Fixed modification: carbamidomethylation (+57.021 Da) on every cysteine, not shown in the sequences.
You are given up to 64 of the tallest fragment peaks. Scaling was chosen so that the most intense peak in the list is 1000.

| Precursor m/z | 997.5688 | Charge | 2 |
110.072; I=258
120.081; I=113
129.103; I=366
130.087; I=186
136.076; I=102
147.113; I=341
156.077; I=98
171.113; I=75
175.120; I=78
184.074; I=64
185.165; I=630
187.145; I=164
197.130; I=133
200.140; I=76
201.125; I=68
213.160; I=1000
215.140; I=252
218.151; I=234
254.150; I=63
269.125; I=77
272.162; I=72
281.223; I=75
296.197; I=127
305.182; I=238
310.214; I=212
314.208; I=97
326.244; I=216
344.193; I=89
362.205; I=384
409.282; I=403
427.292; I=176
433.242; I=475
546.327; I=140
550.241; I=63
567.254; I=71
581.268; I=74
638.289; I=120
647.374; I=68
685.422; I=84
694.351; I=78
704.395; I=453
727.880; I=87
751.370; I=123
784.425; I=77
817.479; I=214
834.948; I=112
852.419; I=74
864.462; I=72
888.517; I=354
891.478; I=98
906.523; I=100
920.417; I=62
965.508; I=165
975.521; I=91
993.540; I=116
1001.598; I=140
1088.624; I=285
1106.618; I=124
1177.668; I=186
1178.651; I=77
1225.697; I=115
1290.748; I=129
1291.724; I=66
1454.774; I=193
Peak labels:
147.113	y1 +K
218.151	y2 +A
305.182	y3 +S
362.205	y4 +G
433.242	y5 +A
546.327	y6 +I
647.374	y7 +T
704.395	y8 +G
817.479	y9 +I
888.517	y10 +A
1001.598	y11 +I
1088.624	y12 +S
1225.697	y13 +H
1454.774	y16 +GGD
727.880	y16^2
784.425	y17^2 +L
834.948	y18^2 +T
213.160	b2 +LV
326.244	b3 +L
427.292	b4 +T
993.540	b10
1106.618	b11 +I
1177.668	b12 +A
1290.748	b13 +I
129.103	y1-H2O
130.087	y1-NH3
200.140	y2-H2O
201.125	y2-NH3
344.193	y4-H2O
409.282	b4-H2O
975.521	b10-H2O
185.165	a2
171.113	LG internal
187.145	LT-CO internal
197.130	LT-H2O internal
215.140	LT internal
254.150	TLG-H2O internal
272.162	TLG internal
296.197	VLT-H2O internal
314.208	VLT internal
110.072	immonium H
Ranked matches:
  LVLTLGGDHSIAIGTIAGSAK - 99%
Explained intensity: 81%
Bond coverage: 17 of 20
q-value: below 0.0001
Precursor neutral mass: 1993.123 Da
Order taken from the database: L1-V2, G6-D8

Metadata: This sample is of Neurospora crassa origin. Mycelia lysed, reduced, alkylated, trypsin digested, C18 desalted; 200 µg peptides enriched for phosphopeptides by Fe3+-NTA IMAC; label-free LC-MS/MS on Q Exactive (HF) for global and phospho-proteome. The sample: strain: FGSC 2489; genotype: wild type; medium: Vogel's salts, pre-grown on 2% sucrose; treatment: cellobiose; dose: 0.5%; time: 2 minute. Proteolytic enzyme: trypsin.